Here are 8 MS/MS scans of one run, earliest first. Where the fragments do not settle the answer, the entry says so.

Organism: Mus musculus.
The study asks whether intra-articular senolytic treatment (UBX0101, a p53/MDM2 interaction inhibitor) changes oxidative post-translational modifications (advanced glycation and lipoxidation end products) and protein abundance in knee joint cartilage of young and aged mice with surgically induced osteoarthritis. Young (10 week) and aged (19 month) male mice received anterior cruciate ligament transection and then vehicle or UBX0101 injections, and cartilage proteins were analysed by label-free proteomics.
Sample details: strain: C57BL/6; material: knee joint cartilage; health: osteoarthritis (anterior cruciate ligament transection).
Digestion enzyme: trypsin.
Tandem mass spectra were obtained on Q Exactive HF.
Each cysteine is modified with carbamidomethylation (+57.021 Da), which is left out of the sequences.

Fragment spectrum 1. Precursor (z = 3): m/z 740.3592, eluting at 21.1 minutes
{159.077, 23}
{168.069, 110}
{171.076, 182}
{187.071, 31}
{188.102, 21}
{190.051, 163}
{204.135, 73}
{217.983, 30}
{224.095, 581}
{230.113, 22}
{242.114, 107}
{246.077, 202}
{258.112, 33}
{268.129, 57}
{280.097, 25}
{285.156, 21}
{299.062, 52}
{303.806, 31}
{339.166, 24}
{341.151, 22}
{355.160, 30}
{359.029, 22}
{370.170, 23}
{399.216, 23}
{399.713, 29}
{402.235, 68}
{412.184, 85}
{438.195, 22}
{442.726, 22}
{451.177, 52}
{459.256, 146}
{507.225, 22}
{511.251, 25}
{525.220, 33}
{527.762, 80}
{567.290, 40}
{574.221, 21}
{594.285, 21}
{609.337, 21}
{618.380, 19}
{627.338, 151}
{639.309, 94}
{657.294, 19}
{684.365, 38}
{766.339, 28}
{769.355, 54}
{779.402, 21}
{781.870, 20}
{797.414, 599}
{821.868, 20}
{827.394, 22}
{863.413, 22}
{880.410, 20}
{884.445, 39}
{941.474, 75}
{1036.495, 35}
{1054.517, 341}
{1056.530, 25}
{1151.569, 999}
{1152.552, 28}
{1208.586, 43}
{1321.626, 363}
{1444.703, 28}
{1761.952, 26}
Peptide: GETGALGAP[+15.9949]GAP[+15.9949]GPP[+15.9949]GSP[+15.9949]GPAGPTGK (75%)
Fragment matches: 1151.57 -> y13, 797.41 -> y9, 1321.63 -> y15, 1054.52 -> y12, 171.08 -> int. P[+15.9949]G, 627.34 -> y7, 459.26 -> y5, 242.11 -> int. GAP[+15.9949], 639.31 -> b8-18, 412.18 -> int. P[+15.9949]GAP[+15.9949]G, 527.76 -> y12^2, 941.47 -> y11, 204.14 -> y2, 402.24 -> y4, 268.13 -> int. P[+15.9949]GP, 1208.59 -> y14, 567.29 -> y13-18^2, 884.45 -> y10, 684.37 -> y8, 1036.50 -> y12-18, 187.07 -> b2, 355.16 -> int. P[+15.9949]GAP[+15.9949], 511.25 -> b6-18, 339.17 -> int. AP[+15.9949]GP, 399.22 -> y9^2, 159.08 -> a2, 438.20 -> int. P[+15.9949]GPP[+15.9949]G, 827.39 -> b10, 230.11 -> int. TGA, 442.73 -> y10^2, 609.34 -> y7-18, 779.40 -> y9-18, 880.41 -> b11-18, 781.87 -> y18^2

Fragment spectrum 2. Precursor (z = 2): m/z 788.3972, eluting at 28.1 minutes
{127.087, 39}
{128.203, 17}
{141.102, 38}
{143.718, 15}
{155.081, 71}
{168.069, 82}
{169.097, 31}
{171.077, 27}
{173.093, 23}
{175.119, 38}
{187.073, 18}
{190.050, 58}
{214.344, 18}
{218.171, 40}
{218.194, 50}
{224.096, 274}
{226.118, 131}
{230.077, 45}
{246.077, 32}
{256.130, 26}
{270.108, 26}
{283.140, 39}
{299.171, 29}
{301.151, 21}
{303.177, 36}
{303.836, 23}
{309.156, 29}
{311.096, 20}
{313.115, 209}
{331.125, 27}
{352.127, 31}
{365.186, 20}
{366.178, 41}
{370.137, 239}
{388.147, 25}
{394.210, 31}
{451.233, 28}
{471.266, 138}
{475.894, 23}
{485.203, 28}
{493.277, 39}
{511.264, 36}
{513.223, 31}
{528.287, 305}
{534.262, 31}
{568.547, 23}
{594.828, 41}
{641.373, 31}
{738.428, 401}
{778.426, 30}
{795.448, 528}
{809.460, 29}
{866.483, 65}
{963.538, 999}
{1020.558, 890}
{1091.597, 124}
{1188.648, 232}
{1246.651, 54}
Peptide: [+43.0058]-GETGPAGPAGPIGPAGAR (85%)
Fragment matches: 963.54 -> y11, 1020.56 -> y12, 795.45 -> y9, 738.43 -> y8, 528.29 -> y6, 370.14 -> b4-18, 1188.65 -> y14, 313.12 -> b3-18, 471.27 -> y5, 226.12 -> int. GPA, 1091.60 -> y13, 155.08 -> int. GP, 866.48 -> y10, 230.08 -> b2, 594.83 -> y14^2, 283.14 -> int. GPAG, 127.09 -> int. GP-28, 493.28 -> int. PAGPIG, 141.10 -> int. PA-28, 175.12 -> y1, 303.18 -> y3, 511.26 -> y6-17, 169.10 -> int. PA, 641.37 -> y7, 394.21 -> int. PAGPA, 778.43 -> y9-17, 485.20 -> b5, 451.23 -> int. PAGPAG, 331.13 -> b3, 256.13 -> int. TGP, 388.15 -> b4

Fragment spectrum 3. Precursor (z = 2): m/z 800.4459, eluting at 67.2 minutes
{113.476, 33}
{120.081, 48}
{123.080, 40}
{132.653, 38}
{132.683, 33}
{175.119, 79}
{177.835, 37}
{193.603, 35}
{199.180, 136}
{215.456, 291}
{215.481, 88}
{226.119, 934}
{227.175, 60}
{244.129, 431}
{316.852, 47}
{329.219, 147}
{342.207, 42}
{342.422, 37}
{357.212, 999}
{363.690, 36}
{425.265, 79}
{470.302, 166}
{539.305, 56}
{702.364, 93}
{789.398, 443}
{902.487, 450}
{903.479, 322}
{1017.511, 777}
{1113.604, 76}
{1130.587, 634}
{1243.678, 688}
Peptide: [+43.0058]-SLILLDLSYNHLR (90%)
Fragment matches: 357.21 -> b3, 226.12 -> b2-18, 1017.51 -> y8, 1243.68 -> y10, 1130.59 -> y9, 902.49 -> y7, 789.40 -> y6, 244.13 -> b2, 470.30 -> b4, 329.22 -> a3, 199.18 -> int. LI-28, 702.36 -> y5, 175.12 -> y1, 425.27 -> y3, 227.18 -> int. LI, 539.31 -> y4

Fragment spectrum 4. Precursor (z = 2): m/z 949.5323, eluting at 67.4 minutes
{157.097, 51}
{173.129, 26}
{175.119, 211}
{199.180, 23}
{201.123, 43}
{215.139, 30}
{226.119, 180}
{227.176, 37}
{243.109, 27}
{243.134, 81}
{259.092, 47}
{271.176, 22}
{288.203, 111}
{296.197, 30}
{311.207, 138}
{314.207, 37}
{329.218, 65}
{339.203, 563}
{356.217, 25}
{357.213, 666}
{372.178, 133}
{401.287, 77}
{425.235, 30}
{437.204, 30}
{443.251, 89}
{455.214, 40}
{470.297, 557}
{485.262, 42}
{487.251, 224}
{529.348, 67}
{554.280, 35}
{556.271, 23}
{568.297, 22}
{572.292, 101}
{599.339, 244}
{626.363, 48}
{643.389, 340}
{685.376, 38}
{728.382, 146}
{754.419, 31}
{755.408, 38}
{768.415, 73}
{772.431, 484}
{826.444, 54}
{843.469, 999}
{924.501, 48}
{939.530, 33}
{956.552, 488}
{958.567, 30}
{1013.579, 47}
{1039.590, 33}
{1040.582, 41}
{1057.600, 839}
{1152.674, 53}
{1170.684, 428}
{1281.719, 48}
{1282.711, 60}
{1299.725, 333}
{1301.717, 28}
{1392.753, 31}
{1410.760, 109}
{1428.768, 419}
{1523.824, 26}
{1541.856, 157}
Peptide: [+43.0058]-LSLLEELTLAENQLLR (90%)
Fragment matches: 843.47 -> y7, 1057.60 -> y9, 357.21 -> b3, 339.20 -> b3-18, 470.30 -> b4, 956.55 -> y8, 772.43 -> y6, 1170.68 -> y10, 1428.77 -> y12, 643.39 -> y5, 1299.73 -> y11, 599.34 -> b5, 175.12 -> y1, 226.12 -> b2-18, 1541.86 -> y13, 728.38 -> b6, 372.18 -> int. LEE, 288.20 -> y2, 1410.76 -> y12-18, 443.25 -> int. SLLE, 243.13 -> int. LE, 401.29 -> y3, 529.35 -> y4, 329.22 -> a3, 1282.71 -> y11-17, 826.44 -> y7-17, 1152.67 -> y10-18, 157.10 -> b1, 626.36 -> y5-17, 924.50 -> b8-18, 1281.72 -> y11-18, 259.09 -> int. EE, 201.12 -> int. SL, 485.26 -> int. LLEE, 1040.58 -> y9-17, 755.41 -> y6-17, 314.21 -> int. SLL, 227.18 -> int. LL, 939.53 -> y8-17, 1039.59 -> y9-18, 754.42 -> y6-18, 215.14 -> int. LT, 296.20 -> int. SLL-18, 243.11 -> int. NQ, 173.13 -> int. SL-28, 356.22 -> int. LLE, 199.18 -> int. LL-28, 271.18 -> y2-17

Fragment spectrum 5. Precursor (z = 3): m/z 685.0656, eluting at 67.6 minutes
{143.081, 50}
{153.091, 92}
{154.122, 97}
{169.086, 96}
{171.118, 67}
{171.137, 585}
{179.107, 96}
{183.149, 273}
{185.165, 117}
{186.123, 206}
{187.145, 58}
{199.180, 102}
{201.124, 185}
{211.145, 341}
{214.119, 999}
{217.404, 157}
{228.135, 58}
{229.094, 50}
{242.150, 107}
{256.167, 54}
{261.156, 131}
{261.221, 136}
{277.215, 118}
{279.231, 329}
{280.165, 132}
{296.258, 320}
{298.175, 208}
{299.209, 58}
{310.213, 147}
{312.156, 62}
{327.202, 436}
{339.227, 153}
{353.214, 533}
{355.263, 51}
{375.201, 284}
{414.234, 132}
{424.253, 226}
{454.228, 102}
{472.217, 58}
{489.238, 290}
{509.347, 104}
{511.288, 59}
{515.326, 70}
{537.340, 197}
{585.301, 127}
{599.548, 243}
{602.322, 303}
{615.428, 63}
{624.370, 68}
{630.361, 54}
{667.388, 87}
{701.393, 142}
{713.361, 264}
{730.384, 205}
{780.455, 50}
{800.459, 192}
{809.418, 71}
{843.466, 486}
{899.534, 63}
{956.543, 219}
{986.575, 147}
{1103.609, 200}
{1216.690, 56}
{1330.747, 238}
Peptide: [+43.0058]-GLLSPLVNLFILQLNNNK (90%)
Fragment matches: 214.12 -> b2, 843.47 -> y7, 327.20 -> b3, 211.15 -> int. PL, 602.32 -> y5, 489.24 -> y4, 375.20 -> y3, 183.15 -> int. PL-28, 713.36 -> y6-17, 1330.75 -> y11, 424.25 -> int. PLVN, 956.54 -> y8, 298.18 -> int. LSP, 186.12 -> a2, 730.38 -> y6, 1103.61 -> y9, 537.34 -> int. PLVNL, 201.12 -> int. LS, 310.21 -> int. PLV, 280.17 -> int. LSP-18, 414.23 -> b4, 261.16 -> y2, 585.30 -> y5-17, 242.15 -> int. LQ, 624.37 -> b6, 511.29 -> b5, 299.21 -> a3, 228.14 -> int. NL, 472.22 -> y4-17, 1216.69 -> y10, 229.09 -> int. NN

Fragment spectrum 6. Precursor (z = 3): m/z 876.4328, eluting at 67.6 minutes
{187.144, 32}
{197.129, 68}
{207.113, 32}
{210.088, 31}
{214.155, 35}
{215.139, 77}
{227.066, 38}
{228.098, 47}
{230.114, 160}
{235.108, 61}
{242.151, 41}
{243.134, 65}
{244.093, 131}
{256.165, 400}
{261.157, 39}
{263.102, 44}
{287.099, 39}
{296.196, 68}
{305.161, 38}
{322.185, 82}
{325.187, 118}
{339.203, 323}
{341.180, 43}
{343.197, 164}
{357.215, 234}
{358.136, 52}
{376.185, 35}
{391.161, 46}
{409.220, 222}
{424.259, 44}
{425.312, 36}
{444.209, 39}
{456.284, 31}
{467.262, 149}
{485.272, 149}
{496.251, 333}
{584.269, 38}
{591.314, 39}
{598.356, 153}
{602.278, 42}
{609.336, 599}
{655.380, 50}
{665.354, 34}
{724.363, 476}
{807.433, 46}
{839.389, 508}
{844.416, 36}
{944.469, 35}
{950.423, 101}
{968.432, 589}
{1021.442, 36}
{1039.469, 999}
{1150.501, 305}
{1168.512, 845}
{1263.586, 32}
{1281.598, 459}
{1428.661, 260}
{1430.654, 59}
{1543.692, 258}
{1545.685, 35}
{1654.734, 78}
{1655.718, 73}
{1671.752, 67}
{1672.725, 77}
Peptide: [+43.0058]-VLTQIGTSIQDFLEAEDDLSSFR (90%)
Fragment matches: 1039.47 -> y9, 1168.51 -> y10, 609.34 -> y5, 968.43 -> y8, 839.39 -> y7, 724.36 -> y6, 1281.60 -> y11, 256.17 -> b2, 496.25 -> y4, 339.20 -> b3-18, 1150.50 -> y10-18, 1428.66 -> y12, 1543.69 -> y13, 357.22 -> b3, 409.22 -> y3, 343.20 -> int. LTQ, 230.11 -> int. TQ, 598.36 -> b5, 467.26 -> b4-18, 485.27 -> b4, 244.09 -> int. QD, 325.19 -> int. LTQ-18, 950.42 -> y8-18, 322.19 -> y2, 1654.73 -> y14-17, 215.14 -> int. LT, 197.13 -> int. LT-18, 1671.75 -> y14, 243.13 -> int. LE, 235.11 -> int. SF, 655.38 -> b6, 391.16 -> int. QDF, 263.10 -> int. DF, 242.15 -> int. QI, 261.16 -> int. FL, 444.21 -> int. SIQD, 305.16 -> y2-17, 214.16 -> int. QI-28, 376.19 -> int. DFL, 1263.59 -> y11-18, 187.14 -> int. LT-28, 207.11 -> int. SF-28, 456.28 -> int. LTQI

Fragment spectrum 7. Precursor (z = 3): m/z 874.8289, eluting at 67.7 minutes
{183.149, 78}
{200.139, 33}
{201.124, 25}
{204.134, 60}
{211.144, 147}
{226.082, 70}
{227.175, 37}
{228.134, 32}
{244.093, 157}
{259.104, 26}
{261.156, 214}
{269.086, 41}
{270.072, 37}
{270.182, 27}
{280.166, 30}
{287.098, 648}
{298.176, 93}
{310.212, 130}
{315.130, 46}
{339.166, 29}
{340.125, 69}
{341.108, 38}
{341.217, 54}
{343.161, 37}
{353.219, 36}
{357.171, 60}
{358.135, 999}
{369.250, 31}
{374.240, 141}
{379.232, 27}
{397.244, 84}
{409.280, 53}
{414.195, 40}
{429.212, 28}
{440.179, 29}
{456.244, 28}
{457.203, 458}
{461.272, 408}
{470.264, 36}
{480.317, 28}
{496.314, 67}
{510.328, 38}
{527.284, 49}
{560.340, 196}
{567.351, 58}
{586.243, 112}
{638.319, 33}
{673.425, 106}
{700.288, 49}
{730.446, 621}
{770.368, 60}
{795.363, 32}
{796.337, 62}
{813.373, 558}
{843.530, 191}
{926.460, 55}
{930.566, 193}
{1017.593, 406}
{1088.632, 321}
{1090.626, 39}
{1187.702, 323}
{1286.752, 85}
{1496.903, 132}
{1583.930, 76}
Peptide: [+43.0058]-DQAVENILLSPLVVASSLGLVSLGGK (90%)
Fragment matches: 358.14 -> b3, 287.10 -> b2, 730.45 -> y8, 813.37 -> b7, 457.20 -> b4, 461.27 -> y5, 1017.59 -> y11, 1187.70 -> y13, 1088.63 -> y12, 261.16 -> y3, 560.34 -> y6, 930.57 -> y10, 843.53 -> y9, 244.09 -> int. EN, 211.14 -> int. PL, 374.24 -> y4, 1496.90 -> y16, 310.21 -> int. PLV, 586.24 -> b5, 673.43 -> y7, 298.18 -> int. LSP, 397.24 -> int. SPLV, 183.15 -> int. PL-28, 1583.93 -> y17, 226.08 -> int. EN-18, 340.13 -> b3-18, 204.13 -> y2, 567.35 -> int. PLVVAS, 926.46 -> b8, 341.22 -> int. NIL, 409.28 -> int. PLVV, 700.29 -> b6, 269.09 -> b2-18, 414.20 -> int. AVEN, 341.11 -> b3-17, 227.18 -> int. IL, 270.07 -> b2-17, 343.16 -> int. VEN, 470.26 -> int. ENIL, 200.14 -> int. NI-28, 795.36 -> b7-18, 228.13 -> int. NI, 280.17 -> int. LSP-18, 440.18 -> b4-17, 480.32 -> int. PLVVA, 456.24 -> int. VENI, 429.21 -> a4, 270.18 -> int. VVA, 259.10 -> a2, 201.12 -> int. LS

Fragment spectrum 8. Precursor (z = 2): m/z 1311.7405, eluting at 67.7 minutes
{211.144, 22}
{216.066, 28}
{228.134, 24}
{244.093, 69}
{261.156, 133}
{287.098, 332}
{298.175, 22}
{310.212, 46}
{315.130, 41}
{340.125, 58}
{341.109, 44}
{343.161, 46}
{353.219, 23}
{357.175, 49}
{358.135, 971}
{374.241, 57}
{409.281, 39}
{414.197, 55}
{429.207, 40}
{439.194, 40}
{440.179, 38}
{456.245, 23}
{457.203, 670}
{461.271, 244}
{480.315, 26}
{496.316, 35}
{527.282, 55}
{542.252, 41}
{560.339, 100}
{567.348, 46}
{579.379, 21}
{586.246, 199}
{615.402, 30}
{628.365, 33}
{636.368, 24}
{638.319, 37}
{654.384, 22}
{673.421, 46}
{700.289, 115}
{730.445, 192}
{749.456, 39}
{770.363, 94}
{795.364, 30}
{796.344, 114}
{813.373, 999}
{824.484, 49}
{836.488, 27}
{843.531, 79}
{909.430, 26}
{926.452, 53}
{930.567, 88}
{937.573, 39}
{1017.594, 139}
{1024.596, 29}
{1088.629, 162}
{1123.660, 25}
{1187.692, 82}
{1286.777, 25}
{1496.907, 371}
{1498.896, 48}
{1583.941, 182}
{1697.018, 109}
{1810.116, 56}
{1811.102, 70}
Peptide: [+43.0058]-DQAVENILLSPLVVASSLGLVSLGGK (90%)
Fragment matches: 813.37 -> b7, 358.14 -> b3, 457.20 -> b4, 1496.91 -> y16, 287.10 -> b2, 461.27 -> y5, 586.25 -> b5, 730.45 -> y8, 1583.94 -> y17, 1088.63 -> y12, 1017.59 -> y11, 261.16 -> y3, 700.29 -> b6, 796.34 -> b7-17, 1697.02 -> y18, 560.34 -> y6, 930.57 -> y10, 1187.69 -> y13, 843.53 -> y9, 244.09 -> int. EN, 340.13 -> b3-18, 374.24 -> y4, 1810.12 -> y19, 414.20 -> int. AVEN, 926.45 -> b8, 357.18 -> int. ENI, 343.16 -> int. VEN, 567.35 -> int. PLVVAS, 310.21 -> int. PLV, 673.42 -> y7, 341.11 -> b3-17, 429.21 -> a4, 439.19 -> b4-18, 409.28 -> int. PLVV, 440.18 -> b4-17, 795.36 -> b7-18, 480.32 -> int. PLVVA, 909.43 -> b8-17, 1286.78 -> y14, 228.13 -> int. NI, 456.25 -> int. VENI, 211.14 -> int. PL, 298.18 -> int. LSP